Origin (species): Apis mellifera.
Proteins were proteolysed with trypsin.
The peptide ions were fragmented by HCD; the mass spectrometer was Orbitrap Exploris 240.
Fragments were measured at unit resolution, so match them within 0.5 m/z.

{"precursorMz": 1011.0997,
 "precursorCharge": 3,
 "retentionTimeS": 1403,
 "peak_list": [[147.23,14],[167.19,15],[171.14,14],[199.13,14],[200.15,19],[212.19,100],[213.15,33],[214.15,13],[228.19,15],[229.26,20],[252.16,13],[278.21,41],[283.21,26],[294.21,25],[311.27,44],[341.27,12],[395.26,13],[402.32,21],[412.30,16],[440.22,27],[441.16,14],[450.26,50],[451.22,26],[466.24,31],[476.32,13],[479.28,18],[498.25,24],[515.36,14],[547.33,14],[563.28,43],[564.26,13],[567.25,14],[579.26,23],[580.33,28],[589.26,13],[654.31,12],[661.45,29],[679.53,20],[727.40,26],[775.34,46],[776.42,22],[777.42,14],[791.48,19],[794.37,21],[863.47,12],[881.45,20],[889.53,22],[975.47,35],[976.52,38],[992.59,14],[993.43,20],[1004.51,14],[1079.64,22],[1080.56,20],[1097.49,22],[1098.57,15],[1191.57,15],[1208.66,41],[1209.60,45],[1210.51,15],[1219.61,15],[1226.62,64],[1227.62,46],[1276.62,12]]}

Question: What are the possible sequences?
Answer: NINHTVDSESEPNVEM[Oxidation]TNDNPDIGDMK
Reliability: secure

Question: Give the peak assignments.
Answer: 147.23 = y1, 200.15 = a2, 228.19 = b2, 278.21 = y2, 450.26 = y4, 479.28 = b4, 563.28 = y5, 564.26 = y5 isotope, 580.33 = b5, 661.45 = b6-H2O or y6-NH3, 679.53 = b6, 775.34 = y7, 794.37 = b7, 863.47 = b8-H2O, 881.45 = b8, 889.53 = y8, 992.59 = b9-H2O, 993.43 = b9-NH3, 1004.51 = y9, 1097.49 = b10, 1098.57 = b10 isotope, 1208.66 = b11-H2O, 1209.60 = b11-NH3, 1210.51 = b11-NH3 isotope, 1219.61 = y11, 1226.62 = b11 or y22(2+)

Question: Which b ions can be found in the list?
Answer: b2, b4, b5, b6, b7, b8 and b10.

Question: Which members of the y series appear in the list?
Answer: y1, y2, y4, y5, y7, y8, y9 and y11.

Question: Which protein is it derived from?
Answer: Complement component 1 Q subcomponent-binding protein, mitochondrial (413762, A0A7M7R724), residues 127 to 153.

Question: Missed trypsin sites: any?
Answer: None present.